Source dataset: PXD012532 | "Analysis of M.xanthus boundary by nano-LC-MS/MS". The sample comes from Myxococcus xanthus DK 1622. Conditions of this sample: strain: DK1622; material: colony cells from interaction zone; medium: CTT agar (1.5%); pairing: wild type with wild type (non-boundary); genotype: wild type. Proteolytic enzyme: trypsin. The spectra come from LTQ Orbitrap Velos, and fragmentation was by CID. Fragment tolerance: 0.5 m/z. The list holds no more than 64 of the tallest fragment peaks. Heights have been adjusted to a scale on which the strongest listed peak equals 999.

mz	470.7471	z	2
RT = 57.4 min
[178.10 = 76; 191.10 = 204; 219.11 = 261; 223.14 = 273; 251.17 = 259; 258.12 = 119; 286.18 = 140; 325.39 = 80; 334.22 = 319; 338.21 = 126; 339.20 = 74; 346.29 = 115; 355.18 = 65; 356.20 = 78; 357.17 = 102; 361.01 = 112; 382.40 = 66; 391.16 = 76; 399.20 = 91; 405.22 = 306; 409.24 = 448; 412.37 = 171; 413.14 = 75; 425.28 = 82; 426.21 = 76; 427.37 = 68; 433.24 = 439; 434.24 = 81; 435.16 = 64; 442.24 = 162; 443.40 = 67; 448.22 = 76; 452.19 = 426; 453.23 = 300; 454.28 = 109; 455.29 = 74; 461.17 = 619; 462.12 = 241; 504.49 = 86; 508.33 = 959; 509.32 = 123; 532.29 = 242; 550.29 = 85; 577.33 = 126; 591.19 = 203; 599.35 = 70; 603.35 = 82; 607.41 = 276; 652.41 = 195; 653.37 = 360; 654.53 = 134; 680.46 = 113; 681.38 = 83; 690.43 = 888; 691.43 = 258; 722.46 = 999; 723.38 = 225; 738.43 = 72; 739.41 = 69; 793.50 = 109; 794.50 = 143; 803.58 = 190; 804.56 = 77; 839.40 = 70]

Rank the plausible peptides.
FADVVAYR
Probability: 0.99

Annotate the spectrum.
338.21 (y2), 409.24 (y3), 508.33 (y4), 607.41 (y5), 722.46 (y6), 793.50 (y7), 219.11 (b2), 334.22 (b3), 433.24 (b4), 532.29 (b5), 603.35 (b6), 391.16 (y3-H2O), 191.10 (a2), 738.43 (a7), 434.24 (b4 isotope), 509.32 (y4 isotope), 723.38 (y6 isotope)

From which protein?
Probable cation:acetate symporter ActP (MXAN_5858, Q1D028), residues 115 to 122.